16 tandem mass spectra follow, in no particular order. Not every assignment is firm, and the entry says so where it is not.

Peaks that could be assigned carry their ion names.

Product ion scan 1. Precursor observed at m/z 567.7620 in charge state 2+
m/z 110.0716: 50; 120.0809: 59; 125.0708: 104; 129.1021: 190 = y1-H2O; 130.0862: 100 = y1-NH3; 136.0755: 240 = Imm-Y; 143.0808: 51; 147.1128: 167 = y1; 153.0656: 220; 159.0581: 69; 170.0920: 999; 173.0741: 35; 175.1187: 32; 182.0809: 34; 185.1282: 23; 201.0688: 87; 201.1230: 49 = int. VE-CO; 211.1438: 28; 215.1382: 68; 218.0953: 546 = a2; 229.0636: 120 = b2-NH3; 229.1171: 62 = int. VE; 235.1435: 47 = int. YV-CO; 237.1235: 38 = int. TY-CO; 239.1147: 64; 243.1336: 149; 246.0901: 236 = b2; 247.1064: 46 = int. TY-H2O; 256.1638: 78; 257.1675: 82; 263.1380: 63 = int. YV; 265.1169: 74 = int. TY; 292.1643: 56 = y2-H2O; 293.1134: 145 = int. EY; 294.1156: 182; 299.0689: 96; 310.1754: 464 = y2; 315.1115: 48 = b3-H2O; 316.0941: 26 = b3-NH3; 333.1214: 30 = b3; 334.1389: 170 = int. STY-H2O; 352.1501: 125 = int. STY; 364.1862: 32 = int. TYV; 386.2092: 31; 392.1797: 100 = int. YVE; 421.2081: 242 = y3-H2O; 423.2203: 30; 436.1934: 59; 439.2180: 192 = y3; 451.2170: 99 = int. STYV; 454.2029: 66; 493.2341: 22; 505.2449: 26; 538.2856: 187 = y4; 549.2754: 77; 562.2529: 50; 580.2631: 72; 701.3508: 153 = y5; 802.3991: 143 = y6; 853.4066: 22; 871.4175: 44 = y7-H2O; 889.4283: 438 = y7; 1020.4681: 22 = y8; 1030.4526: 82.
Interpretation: NMSTYVEYK (prob. 99%)
PTMs: none; Chemical formula: C50H75N11O17S; Matched intensity: 61%; Cleavages seen: 8 of 8; Neutral mass: 1133.509 Da

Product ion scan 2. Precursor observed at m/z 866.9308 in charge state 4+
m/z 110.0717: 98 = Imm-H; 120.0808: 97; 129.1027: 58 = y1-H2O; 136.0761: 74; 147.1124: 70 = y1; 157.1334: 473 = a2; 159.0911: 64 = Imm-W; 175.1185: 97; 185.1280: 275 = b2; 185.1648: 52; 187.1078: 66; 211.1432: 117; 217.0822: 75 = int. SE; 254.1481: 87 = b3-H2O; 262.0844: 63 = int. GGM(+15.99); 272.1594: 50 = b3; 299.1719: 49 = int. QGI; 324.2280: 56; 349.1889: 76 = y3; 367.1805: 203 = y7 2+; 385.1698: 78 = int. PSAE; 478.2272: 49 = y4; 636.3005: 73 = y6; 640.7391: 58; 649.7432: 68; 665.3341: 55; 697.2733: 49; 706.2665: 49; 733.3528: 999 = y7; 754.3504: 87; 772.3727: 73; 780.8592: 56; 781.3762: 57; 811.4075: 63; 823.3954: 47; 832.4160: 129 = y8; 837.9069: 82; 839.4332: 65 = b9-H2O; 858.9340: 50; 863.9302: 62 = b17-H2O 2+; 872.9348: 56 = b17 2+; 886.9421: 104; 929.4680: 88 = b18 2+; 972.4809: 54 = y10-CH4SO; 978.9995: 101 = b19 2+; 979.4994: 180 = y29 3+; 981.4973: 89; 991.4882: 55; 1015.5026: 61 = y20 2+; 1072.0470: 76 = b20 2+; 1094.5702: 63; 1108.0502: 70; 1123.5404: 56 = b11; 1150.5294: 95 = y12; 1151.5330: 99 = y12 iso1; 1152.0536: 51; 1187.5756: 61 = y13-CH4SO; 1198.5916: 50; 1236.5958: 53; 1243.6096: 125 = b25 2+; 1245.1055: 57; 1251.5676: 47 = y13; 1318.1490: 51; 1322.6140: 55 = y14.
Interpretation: ALSEQGISAEHLAQATHLVWATGGGM(+15.99)VPSAEMAK (prob. 99%)
PTMs: oxidation on M26; Chemical formula: C149H238N42O49S2; Matched intensity: 68%; Cleavages seen: 18 of 33; Neutral mass: 3463.694 Da

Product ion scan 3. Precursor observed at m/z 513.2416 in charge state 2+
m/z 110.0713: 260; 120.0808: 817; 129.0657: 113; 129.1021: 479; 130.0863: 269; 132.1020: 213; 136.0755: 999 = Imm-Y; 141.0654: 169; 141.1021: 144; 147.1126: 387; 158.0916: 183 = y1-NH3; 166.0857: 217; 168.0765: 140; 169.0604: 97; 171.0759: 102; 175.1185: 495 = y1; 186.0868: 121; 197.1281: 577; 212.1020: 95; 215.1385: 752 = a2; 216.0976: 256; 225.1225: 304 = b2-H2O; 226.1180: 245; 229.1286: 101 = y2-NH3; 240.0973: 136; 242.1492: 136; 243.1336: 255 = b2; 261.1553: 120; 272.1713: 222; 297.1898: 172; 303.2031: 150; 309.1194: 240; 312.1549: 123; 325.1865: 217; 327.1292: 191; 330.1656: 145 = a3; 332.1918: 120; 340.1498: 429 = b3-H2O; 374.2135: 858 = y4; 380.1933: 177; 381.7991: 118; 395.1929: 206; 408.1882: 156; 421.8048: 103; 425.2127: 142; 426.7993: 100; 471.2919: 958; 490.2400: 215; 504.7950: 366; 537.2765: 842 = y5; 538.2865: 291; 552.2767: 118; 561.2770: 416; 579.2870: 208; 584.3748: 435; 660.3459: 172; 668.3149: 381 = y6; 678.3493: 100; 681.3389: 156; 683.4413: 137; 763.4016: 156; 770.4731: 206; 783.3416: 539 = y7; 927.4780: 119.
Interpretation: ELDMYGAAR (prob. 99%)
PTMs: none; Chemical formula: C43H68N12O15S; Matched intensity: 35%; Cleavages seen: 5 of 8; Neutral mass: 1024.469 Da

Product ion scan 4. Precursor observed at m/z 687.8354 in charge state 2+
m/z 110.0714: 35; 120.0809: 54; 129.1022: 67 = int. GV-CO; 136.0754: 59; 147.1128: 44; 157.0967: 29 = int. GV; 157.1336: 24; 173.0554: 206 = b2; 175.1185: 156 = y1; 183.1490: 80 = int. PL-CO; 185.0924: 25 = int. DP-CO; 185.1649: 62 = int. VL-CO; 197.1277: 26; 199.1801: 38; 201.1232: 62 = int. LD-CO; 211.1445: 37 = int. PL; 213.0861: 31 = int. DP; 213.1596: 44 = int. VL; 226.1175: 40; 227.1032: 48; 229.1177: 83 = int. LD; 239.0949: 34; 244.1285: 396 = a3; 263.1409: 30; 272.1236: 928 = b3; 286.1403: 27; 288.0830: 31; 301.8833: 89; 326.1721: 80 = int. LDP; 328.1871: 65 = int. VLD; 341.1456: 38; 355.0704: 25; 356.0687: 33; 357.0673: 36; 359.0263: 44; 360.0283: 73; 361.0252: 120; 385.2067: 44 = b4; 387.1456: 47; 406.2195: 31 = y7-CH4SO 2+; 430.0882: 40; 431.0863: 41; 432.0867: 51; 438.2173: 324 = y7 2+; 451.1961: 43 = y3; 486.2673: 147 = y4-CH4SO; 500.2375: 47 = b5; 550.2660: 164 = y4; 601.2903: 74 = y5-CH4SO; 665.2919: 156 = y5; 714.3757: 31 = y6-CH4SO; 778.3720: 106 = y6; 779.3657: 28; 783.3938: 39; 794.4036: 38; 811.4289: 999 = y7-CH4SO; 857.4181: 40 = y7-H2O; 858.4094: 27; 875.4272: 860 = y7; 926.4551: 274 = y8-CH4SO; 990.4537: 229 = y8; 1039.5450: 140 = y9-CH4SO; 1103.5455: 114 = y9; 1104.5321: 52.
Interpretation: DGVLDPLDVM(+15.99)ER (prob. 99%)
PTMs: oxidation on M10; Chemical formula: C57H95N15O22S; Matched intensity: 82%; Cleavages seen: 9 of 11; Neutral mass: 1373.656 Da

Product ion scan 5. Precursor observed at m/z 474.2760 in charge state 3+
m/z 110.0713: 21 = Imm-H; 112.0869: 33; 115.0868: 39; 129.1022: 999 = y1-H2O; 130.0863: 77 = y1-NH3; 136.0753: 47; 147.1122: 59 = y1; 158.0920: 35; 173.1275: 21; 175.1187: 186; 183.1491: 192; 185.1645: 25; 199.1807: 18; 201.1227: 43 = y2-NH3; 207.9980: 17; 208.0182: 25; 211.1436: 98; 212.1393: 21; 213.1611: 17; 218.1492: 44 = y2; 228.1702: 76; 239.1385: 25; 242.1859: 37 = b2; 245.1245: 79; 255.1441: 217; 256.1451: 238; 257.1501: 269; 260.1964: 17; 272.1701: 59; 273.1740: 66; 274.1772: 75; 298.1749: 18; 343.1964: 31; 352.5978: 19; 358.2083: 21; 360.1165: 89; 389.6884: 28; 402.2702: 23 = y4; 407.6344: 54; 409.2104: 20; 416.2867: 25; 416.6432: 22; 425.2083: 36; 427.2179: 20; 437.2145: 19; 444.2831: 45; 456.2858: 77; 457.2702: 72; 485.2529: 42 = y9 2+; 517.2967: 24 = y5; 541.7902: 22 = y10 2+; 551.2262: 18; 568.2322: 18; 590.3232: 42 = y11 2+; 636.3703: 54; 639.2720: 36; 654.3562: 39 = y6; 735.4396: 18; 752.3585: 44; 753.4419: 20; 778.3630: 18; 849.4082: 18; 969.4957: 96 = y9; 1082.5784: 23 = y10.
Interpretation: LKPLSEVHDAIAK (prob. 90%)
PTMs: none; Chemical formula: C64H109N17O19; Matched intensity: 37%; Cleavages seen: 8 of 12; Neutral mass: 1419.806 Da

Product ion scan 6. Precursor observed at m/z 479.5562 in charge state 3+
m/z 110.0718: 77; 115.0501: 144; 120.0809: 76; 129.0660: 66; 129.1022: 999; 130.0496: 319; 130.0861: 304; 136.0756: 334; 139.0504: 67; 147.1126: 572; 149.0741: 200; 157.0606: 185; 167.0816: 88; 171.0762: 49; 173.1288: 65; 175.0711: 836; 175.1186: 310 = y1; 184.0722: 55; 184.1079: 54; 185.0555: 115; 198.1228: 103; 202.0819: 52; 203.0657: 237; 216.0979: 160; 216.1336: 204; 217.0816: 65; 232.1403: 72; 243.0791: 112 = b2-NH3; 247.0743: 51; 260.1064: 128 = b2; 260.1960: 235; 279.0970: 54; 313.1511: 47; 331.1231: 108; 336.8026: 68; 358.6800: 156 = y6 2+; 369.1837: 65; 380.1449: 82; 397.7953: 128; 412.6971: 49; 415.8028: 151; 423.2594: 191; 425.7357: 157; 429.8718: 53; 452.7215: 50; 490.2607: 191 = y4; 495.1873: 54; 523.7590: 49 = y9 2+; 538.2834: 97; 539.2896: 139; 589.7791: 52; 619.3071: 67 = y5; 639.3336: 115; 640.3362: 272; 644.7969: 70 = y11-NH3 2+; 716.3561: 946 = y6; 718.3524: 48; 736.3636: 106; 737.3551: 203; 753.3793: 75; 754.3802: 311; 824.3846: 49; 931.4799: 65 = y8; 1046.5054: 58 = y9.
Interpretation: MQMDSKPESLDR (prob. 99%)
PTMs: none; Chemical formula: C57H97N17O22S2; Matched intensity: 20%; Cleavages seen: 7 of 11; Neutral mass: 1435.647 Da

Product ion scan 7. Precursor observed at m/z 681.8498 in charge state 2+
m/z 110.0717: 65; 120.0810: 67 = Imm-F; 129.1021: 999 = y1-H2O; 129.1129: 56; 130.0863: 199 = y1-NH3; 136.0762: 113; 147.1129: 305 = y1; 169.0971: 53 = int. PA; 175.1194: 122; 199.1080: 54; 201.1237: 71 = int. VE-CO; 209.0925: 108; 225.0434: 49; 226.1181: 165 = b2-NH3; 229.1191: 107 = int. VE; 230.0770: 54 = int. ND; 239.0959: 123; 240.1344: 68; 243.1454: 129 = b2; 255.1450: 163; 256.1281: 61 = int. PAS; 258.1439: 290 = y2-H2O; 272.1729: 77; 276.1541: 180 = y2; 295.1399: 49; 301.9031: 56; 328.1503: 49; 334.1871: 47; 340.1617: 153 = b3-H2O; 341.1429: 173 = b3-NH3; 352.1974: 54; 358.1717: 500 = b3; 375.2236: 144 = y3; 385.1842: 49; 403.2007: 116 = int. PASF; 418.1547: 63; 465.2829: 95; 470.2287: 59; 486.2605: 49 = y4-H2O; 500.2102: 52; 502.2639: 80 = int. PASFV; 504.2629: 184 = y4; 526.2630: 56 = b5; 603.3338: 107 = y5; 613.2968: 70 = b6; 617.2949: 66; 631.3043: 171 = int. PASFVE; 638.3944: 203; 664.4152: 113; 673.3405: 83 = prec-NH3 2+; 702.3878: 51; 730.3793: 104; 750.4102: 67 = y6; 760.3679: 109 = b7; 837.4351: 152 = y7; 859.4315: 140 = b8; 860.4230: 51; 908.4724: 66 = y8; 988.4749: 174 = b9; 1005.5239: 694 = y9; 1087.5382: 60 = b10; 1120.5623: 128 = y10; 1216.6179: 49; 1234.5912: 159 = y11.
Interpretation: KNDPASFVEVEK (prob. 99%)
PTMs: none; Chemical formula: C60H95N15O21; Matched intensity: 74%; Cleavages seen: 11 of 11; Neutral mass: 1361.685 Da

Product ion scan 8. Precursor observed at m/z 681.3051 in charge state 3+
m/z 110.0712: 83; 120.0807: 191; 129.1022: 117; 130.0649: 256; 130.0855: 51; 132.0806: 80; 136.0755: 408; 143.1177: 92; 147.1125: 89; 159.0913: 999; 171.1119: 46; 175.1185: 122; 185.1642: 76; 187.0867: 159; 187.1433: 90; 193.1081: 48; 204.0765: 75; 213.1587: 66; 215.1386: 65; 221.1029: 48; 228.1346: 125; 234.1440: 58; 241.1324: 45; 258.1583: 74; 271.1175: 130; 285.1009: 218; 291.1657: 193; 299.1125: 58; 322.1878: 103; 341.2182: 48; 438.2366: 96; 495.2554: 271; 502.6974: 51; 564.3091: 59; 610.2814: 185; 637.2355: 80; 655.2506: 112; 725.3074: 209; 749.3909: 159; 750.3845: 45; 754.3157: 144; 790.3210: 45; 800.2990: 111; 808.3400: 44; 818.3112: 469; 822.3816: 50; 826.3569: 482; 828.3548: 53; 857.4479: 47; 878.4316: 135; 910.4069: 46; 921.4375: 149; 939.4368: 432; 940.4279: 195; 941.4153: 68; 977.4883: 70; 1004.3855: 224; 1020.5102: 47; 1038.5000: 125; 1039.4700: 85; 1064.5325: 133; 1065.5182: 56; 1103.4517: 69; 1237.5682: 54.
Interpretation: unidentified
Neutral mass: 2040.893 Da

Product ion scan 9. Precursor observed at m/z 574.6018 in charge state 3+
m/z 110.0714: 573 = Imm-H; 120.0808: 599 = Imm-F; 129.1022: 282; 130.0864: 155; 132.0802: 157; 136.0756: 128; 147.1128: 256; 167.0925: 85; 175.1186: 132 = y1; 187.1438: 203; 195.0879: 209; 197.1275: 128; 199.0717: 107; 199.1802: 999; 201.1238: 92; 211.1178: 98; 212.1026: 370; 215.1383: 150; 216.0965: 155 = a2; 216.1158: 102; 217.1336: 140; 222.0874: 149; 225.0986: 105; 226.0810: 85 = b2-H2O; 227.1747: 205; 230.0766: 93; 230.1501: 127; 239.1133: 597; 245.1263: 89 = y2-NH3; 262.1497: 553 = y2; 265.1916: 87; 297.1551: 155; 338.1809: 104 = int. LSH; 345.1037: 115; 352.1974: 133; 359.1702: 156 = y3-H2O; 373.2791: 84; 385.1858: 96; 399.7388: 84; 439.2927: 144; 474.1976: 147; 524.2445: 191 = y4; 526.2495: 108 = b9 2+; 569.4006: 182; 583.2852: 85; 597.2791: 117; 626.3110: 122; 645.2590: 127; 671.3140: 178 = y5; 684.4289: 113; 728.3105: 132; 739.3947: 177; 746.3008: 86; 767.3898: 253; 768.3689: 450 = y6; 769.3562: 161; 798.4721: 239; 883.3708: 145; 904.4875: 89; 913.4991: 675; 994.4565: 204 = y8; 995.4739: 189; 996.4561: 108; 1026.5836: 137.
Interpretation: NELSHFPEPFFDSR (prob. 90%)
PTMs: none; Chemical formula: C79H108N20O24; Matched intensity: 28%; Cleavages seen: 6 of 13; Neutral mass: 1720.784 Da

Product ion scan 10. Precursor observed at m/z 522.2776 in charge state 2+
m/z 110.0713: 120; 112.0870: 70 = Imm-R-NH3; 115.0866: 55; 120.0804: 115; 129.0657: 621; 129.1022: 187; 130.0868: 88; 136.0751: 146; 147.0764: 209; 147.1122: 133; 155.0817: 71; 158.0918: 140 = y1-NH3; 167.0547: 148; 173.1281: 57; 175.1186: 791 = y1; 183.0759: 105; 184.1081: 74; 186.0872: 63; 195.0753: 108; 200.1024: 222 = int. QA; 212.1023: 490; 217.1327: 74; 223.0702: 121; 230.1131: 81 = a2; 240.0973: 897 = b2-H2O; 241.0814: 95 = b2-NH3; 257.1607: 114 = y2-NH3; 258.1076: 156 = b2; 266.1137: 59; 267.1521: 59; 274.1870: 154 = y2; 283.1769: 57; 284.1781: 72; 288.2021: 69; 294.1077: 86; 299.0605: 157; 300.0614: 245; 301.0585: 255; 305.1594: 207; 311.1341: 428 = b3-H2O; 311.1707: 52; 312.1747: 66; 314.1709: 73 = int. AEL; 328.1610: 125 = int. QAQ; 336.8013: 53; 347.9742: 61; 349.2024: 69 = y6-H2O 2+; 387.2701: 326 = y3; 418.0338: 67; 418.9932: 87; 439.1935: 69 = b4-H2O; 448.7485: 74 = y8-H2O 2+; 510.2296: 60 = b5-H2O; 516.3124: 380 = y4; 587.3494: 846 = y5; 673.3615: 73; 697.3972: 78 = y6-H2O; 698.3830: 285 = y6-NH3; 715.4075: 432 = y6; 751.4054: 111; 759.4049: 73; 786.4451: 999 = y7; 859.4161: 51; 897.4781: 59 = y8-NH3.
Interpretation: EQAQAELVR (prob. 99%)
PTMs: none; Chemical formula: C43H74N14O16; Matched intensity: 59%; Cleavages seen: 7 of 8; Neutral mass: 1042.541 Da

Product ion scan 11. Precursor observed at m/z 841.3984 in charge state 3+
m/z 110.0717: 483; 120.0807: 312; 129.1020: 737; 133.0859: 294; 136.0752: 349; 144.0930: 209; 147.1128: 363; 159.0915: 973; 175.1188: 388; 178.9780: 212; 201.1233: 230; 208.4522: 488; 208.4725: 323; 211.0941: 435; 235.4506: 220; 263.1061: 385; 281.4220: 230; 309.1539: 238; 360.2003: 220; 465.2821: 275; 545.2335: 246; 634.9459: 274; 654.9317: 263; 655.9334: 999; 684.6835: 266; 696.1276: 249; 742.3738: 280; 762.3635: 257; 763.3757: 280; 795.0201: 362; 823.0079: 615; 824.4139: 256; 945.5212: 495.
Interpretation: not identified
Neutral mass: 2521.173 Da

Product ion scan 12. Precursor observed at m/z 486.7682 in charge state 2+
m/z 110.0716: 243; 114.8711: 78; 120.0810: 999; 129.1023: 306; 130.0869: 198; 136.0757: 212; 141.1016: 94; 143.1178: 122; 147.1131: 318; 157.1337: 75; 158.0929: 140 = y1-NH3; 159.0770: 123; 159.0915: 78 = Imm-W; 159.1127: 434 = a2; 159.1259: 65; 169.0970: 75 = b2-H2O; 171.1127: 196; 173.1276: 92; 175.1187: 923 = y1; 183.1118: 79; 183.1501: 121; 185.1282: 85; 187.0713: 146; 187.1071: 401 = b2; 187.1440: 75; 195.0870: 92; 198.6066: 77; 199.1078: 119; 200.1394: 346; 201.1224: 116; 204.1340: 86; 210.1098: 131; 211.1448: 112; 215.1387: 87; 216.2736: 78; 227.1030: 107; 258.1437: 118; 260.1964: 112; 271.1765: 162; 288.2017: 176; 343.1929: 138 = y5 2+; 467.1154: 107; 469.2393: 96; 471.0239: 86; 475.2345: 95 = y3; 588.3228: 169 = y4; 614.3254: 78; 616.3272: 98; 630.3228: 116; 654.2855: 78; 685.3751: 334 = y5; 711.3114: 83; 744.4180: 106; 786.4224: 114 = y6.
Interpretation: SVTPLNWR (prob. 85%)
PTMs: none; Chemical formula: C44H69N13O12; Matched intensity: 31%; Cleavages seen: 5 of 7; Neutral mass: 971.522 Da

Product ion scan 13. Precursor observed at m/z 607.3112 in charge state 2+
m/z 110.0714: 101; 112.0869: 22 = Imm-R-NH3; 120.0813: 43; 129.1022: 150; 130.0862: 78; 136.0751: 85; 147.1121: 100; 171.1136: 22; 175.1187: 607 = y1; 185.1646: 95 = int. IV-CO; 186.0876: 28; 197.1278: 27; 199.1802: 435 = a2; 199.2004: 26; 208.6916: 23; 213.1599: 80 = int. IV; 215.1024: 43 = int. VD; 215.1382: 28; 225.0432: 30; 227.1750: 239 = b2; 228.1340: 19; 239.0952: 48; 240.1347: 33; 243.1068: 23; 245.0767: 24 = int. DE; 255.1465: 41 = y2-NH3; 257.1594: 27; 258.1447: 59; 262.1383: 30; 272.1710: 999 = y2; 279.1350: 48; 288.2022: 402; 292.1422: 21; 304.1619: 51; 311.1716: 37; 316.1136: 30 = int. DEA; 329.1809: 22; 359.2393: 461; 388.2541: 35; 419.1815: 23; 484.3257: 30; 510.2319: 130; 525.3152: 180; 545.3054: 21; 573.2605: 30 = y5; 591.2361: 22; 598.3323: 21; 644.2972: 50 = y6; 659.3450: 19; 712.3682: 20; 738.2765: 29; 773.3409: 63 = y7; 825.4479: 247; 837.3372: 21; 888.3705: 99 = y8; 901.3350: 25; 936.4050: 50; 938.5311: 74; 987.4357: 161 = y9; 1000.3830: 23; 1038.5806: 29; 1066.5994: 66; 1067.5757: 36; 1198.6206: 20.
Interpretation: LIVDEAADDPR (prob. 80%)
Neutral mass: 1212.608 Da

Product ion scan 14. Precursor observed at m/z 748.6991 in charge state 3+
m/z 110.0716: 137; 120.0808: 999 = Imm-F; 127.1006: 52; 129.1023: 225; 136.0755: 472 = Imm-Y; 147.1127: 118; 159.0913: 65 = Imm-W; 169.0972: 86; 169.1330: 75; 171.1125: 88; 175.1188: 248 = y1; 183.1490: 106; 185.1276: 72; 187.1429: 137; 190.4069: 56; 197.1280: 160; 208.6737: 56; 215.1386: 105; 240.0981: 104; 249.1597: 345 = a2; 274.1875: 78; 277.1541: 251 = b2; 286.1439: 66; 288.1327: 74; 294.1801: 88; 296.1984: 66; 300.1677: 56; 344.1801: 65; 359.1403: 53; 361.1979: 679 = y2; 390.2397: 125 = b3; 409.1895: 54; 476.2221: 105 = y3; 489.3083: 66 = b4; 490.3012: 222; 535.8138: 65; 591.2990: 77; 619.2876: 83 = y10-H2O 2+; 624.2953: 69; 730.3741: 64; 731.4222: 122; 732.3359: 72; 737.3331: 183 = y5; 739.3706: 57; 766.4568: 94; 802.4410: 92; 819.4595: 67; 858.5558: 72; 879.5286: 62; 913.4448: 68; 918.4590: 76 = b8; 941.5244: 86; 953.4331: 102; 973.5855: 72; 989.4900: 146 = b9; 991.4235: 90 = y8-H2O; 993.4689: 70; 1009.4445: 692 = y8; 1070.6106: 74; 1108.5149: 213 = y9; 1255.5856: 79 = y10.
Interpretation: YLLVDGEQAFVGSQNFDWR (prob. 99%)
PTMs: none; Chemical formula: C103H146N26O31; Matched intensity: 57%; Cleavages seen: 11 of 18; Neutral mass: 2243.075 Da

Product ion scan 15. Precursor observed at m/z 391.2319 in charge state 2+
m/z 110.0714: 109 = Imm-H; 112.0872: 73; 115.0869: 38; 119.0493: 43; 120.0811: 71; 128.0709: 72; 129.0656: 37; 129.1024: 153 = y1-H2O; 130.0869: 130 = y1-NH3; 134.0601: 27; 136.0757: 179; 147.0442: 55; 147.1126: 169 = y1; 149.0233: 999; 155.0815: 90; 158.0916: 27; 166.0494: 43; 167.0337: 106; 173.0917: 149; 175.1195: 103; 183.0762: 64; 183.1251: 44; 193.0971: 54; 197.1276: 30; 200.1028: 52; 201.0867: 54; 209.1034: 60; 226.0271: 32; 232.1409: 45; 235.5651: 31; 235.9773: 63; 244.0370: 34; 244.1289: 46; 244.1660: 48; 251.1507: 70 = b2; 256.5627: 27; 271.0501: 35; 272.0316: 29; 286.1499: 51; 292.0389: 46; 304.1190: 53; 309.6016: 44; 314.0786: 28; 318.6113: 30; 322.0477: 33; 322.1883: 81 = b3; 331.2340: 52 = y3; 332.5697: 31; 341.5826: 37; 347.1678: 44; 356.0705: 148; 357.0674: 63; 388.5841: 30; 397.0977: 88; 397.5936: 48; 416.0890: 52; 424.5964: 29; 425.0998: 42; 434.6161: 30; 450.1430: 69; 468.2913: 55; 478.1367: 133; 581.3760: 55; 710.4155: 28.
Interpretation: HIAEIAK (prob. 50%)
Neutral mass: 780.449 Da

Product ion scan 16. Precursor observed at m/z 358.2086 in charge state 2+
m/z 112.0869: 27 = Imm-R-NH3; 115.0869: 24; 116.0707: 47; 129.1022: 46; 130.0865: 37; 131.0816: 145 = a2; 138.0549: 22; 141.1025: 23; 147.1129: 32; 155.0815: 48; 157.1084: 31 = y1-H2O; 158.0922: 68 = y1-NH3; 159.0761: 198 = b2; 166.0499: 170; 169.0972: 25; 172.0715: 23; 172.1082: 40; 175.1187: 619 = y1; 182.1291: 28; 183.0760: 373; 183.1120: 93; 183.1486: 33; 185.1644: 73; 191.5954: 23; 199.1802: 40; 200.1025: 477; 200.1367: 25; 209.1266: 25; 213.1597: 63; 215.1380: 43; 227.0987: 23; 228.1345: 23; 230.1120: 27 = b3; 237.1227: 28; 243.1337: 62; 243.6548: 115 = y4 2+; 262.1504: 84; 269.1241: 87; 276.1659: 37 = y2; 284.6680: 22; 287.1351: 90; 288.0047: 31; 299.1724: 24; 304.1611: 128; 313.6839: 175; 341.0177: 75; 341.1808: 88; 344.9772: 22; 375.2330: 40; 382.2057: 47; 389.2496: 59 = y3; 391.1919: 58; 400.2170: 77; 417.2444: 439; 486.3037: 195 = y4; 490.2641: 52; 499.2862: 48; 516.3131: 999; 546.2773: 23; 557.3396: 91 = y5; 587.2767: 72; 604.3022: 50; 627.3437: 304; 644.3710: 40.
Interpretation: SAAPLTR (prob. 65%)
Neutral mass: 714.403 Da

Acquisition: The enzyme used for digestion was trypsin. MS instrument: Q Exactive | fragmentation: HCD.